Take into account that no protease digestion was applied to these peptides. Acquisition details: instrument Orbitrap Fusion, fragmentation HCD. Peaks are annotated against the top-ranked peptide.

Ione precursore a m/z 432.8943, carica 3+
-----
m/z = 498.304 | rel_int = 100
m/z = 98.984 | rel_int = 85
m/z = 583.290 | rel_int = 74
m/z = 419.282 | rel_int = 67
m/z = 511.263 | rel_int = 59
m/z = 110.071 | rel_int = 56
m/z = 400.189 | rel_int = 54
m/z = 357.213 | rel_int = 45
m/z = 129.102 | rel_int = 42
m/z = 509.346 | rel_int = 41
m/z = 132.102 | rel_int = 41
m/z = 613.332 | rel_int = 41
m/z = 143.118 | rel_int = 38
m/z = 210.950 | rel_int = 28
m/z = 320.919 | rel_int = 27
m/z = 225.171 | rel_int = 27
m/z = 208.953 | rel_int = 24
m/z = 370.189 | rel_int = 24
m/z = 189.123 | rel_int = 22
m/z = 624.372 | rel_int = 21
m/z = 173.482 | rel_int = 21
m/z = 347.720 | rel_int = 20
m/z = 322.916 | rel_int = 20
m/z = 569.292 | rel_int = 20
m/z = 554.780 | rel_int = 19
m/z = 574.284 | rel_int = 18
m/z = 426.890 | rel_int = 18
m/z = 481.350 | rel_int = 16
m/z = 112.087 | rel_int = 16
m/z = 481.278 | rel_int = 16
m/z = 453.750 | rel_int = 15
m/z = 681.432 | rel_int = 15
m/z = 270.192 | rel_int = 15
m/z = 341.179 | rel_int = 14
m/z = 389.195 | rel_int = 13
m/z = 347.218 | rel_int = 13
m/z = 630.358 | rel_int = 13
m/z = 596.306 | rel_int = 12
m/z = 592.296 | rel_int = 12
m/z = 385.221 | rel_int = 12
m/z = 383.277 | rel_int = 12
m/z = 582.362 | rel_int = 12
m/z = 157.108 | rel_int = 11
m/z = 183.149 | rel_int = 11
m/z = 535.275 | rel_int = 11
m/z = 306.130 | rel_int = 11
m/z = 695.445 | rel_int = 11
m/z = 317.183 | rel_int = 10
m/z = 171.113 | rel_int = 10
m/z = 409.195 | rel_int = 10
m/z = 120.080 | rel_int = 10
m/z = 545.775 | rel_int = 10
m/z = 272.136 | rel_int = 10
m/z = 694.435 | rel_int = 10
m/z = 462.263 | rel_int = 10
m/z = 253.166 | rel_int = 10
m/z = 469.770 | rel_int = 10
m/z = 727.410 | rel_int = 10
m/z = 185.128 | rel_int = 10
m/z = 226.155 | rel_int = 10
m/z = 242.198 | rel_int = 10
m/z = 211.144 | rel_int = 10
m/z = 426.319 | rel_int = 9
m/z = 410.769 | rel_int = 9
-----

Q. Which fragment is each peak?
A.
y(1) +L 132.102
y(2) +G 189.123
y(7)²⁺ 400.189
b(2) +RL 270.192
b(3) +L 383.277
b(4) +D 498.304
b(5) +D 613.332
b(6)²⁺ +R 385.221
b(7)²⁺ +H 453.750
b(8)²⁺ +D 511.263
b(9)²⁺ +S 554.780
b(10)²⁺ +G 583.290
y(2)-H2O 171.113
b(2)-NH3 253.166
b(4)-NH3 481.278
b(5)-NH3 596.306
b(9)-H2O²⁺ 545.775
b(10)-H2O²⁺ 574.284
a(2) 242.198
precursor-H2O³⁺ 426.890
internal-DR 272.136
internal-DRH 409.195
imm. H 110.071
imm. R-NH3 112.087

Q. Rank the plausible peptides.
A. {"RLLDDRHDSGL": "firm"}

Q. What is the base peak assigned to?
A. The ion observed at m/z 498.304 is b(4). It represents the first 4 residues (RLLD), charge 1+.

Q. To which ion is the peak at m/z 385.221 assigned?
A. The peak at m/z 385.221 is assigned to b(6)²⁺, which represents the first 6 residues (RLLDDR), charge 2+.

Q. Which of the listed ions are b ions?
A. b2, b3, b4, b5, b6, b7, b8, b9 and b10.